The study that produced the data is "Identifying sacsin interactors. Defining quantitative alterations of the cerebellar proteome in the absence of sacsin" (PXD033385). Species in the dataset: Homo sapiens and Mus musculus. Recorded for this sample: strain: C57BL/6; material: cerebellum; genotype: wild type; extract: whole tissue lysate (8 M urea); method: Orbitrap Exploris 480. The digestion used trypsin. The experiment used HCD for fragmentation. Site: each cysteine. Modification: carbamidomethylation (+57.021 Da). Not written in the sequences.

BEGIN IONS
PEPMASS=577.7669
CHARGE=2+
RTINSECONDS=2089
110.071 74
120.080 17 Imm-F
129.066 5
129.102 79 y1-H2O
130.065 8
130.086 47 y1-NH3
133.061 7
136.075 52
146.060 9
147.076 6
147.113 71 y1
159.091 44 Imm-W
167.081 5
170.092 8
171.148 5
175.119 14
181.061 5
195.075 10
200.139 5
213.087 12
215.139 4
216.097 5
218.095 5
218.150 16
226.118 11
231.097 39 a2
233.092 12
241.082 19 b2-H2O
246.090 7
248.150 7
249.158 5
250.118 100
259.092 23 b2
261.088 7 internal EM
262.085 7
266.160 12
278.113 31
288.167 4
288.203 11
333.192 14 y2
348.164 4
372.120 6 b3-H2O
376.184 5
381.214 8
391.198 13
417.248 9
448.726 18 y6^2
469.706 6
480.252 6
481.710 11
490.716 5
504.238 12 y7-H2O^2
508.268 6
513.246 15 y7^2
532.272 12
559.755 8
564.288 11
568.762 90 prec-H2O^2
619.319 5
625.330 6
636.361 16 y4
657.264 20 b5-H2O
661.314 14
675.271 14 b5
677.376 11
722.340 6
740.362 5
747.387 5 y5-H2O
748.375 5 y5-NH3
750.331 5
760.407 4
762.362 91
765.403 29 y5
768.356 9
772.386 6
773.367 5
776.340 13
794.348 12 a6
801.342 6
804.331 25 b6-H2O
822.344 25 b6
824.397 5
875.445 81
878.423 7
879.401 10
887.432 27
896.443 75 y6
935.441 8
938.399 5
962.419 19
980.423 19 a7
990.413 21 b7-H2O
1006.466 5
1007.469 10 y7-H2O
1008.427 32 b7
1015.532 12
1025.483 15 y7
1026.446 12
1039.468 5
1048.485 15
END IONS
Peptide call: EEMERFWK - 99%
Intensity explained: 46%
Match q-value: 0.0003
From protein: Succinate dehydrogenase cytochrome b560 subunit, mitochondrial (Sdhc, Q9CZB0)
Residues: 36-43
Neutral mass: 1153.519 Da
Order taken from the database: none